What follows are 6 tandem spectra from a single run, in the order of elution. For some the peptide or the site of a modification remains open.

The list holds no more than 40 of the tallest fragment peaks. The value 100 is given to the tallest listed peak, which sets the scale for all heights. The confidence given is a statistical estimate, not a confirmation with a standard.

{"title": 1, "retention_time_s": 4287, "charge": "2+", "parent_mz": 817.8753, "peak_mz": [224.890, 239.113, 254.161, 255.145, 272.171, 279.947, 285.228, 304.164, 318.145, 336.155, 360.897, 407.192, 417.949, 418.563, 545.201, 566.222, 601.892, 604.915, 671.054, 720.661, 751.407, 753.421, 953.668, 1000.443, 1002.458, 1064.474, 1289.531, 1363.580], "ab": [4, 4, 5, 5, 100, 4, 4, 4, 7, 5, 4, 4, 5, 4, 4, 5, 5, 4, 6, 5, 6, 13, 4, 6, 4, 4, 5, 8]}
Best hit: ATYAIDYHESPDPR (90%)
Species: Chlorobaculum tepidum | Order not shown by the fragments: A1-Y3, I5-D6, Y7-E9, S10-D12, P13-R14
Fragment annotation:
  272.171 y2
  1000.443 y8
  336.155 b3
  407.192 b4
  1064.474 b9
  1363.580 b12
  254.161 y2-H2O
  255.145 y2-NH3
  318.145 b3-H2O
  545.201 internal-DYHE

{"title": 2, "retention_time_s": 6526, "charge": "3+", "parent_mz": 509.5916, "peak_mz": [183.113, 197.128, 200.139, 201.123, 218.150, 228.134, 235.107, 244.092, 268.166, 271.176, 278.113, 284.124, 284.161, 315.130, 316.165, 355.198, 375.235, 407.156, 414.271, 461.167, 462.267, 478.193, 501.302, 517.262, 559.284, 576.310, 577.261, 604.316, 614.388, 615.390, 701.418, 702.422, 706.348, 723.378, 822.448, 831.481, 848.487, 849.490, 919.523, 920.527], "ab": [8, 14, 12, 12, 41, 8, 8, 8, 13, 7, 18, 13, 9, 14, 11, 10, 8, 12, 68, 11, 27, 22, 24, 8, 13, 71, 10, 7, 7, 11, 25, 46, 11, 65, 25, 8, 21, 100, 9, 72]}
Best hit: YNEAVQVFNSSIR (99%)
Species: Chlorobaculum tepidum | Order not shown by the fragments: Y1-N2, S11-R13
Fragment annotation:
  375.235 y3
  462.267 y4
  576.310 y5
  723.378 y6
  822.448 y7
  278.113 b2
  407.156 b3
  478.193 b4
  577.261 b5
  271.176 y2-NH3
  559.284 y5-NH3
  706.348 y6-NH3
  461.167 b4-NH3
  315.130 internal-NEA

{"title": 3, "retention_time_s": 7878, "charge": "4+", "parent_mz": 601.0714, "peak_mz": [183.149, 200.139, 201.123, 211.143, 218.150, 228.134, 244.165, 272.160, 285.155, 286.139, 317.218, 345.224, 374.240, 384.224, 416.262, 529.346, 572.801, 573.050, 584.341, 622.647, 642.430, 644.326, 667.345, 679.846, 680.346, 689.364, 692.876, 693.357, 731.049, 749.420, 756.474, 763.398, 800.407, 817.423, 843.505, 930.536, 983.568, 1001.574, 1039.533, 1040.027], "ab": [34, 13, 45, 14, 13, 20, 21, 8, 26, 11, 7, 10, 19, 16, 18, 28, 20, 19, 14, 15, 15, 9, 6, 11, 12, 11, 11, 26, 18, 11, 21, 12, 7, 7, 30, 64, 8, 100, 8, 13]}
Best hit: IPIGNEHRGPVTEALQHEYLK (90%)
Species: Chlorobaculum tepidum | Order not shown by the fragments: G4-L15, H17-K21
Fragment annotation:
  689.364 y5
  817.423 y6
  1039.533 y18²⁺
  693.357 y18³⁺
  731.049 y19³⁺
  763.398 y20³⁺
  572.801 y20⁴⁺
  211.143 b2
  800.407 y6-NH3
  183.149 a2
  573.050 y20⁴⁺ iso1
  1040.027 y18²⁺ iso1

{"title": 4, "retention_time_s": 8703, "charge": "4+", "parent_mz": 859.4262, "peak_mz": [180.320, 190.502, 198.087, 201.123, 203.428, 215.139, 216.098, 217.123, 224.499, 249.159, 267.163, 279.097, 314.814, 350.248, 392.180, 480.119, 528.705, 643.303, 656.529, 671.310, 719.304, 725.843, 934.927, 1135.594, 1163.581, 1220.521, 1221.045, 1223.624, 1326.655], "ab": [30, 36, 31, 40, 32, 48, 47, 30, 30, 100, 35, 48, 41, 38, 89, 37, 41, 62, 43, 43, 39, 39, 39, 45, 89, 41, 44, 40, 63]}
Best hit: LYDLSQELFSGRNPM[Oxidation]EVLYSNDKTQTLEK (60%)
Fragment annotation:
  1163.581 y10
  1326.655 y11
  392.180 b3
  249.159 a2

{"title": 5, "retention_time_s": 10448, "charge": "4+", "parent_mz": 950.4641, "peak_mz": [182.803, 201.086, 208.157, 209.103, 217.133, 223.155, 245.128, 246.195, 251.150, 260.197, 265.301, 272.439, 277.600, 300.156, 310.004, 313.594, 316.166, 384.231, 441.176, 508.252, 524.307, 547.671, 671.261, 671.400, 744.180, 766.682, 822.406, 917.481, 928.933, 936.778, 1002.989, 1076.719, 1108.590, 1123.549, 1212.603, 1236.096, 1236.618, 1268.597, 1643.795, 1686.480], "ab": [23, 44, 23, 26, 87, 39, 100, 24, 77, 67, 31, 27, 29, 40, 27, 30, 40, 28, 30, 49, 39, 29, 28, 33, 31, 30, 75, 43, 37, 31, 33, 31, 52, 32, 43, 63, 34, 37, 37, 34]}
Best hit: EAVAHINSLYNYALHLTMNPDDAHDLVQETYLK (90%)
Species: Chlorobaculum tepidum | Order not shown by the fragments: E1-A2, A4-H5, I6-S8, L9-N11, Y12-N19, P20-H24, D25-E29, T30-Y31, L32-K33
Fragment annotation:
  260.197 y2
  524.307 y4
  1108.590 y9
  1643.795 y14
  201.086 b2
  300.156 b3
  508.252 b5
  822.406 b8
  1212.603 b11
  917.481 b9-H2O
  1268.597 b23-H2O²⁺
  441.176 internal-YNY

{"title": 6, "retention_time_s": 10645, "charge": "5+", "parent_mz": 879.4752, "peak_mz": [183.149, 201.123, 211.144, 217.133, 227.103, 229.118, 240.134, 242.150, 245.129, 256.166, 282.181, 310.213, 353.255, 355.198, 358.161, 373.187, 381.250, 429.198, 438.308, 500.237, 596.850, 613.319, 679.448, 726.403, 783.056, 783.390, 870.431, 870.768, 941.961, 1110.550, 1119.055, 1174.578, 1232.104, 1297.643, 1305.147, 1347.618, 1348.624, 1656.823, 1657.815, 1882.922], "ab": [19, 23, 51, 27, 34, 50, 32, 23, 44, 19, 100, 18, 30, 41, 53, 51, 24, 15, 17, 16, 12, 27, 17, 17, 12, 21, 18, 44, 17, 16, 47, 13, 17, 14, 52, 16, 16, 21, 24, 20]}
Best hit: IDELAALLQKPLVPALVPFQPEKPEPVISNTTRDEYYAK (90%)
Species: Chlorobaculum tepidum | Order not shown by the fragments: I1-D2, L4-A6, L8-P11, L12-V17, P18-Q20, P21-K23, P24-E25, P26-I28, S29-K39
Fragment annotation:
  1347.618 y11
  1656.823 y14
  1882.922 y16
  941.961 y16²⁺
  1119.055 y19²⁺
  1305.147 y22²⁺
  870.431 y22³⁺
  229.118 b2
  358.161 b3
  613.319 b6
  726.403 b7
  596.850 b11²⁺
  1110.550 y19-NH3²⁺
  1174.578 y20-NH3²⁺
  201.123 a2
  256.166 internal-LAA
  282.181 internal-PAL
  310.213 internal-PLV
  355.198 internal-PEK
  373.187 internal-PFQ
  381.250 internal-LVPA
  429.198 internal-DELA
  438.308 internal-KPLV
  870.768 y22³⁺ iso1
  1348.624 y11 iso1
  1657.815 y14 iso1

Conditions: The sample under study is from Chlorobaculum tepidum TLS. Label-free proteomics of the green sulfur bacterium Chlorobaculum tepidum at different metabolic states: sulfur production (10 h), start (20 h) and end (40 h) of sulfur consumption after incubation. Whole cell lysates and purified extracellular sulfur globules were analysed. The sample: material: whole cell lysate; time: 40 hours post incubation. The digest was prepared with trypsin. Tandem mass spectra were obtained by HCD.